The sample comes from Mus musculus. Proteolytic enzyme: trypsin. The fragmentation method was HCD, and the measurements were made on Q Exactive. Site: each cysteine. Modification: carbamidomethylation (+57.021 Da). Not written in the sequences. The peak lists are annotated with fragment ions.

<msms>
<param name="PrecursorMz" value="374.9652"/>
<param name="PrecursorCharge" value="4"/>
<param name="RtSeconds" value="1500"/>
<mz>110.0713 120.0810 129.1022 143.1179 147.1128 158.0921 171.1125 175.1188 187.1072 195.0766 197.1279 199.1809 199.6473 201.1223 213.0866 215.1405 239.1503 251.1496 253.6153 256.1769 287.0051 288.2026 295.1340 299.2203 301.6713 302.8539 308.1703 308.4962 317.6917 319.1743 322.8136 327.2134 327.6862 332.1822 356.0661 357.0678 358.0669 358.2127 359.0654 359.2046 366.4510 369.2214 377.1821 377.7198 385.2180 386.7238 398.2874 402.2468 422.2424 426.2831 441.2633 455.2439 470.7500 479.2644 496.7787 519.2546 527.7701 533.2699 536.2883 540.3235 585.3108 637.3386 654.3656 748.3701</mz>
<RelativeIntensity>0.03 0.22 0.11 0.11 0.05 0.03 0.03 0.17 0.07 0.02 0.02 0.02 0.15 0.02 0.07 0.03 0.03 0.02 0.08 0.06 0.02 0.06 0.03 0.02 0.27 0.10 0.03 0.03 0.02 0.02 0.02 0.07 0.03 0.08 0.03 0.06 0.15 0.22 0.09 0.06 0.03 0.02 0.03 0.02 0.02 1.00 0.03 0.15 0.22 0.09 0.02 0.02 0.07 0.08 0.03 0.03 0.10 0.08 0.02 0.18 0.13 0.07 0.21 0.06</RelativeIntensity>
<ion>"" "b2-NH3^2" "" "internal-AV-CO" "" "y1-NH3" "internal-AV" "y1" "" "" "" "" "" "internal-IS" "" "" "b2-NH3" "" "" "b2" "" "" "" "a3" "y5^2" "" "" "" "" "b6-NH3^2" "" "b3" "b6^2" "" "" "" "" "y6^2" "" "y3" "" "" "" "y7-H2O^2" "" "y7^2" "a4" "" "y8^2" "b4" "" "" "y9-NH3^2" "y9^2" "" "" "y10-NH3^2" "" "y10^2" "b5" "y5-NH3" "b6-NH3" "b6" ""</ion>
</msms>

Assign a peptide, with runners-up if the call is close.
  VRAVNNAGISRPSR, confident, 99%

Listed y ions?
y1, y3, y5, y6, y7, y8, y9 and y10.

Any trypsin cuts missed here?
Cleavage did not occur after R2; the total is 1.

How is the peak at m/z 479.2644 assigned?
Assignment for m/z 479.2644: y9^2, i.e. the last 9 residues (NAGISRPSR), charge 2+.

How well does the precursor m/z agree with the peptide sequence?
Theory gives m/z 374.9656; the error is then -1.0 ppm.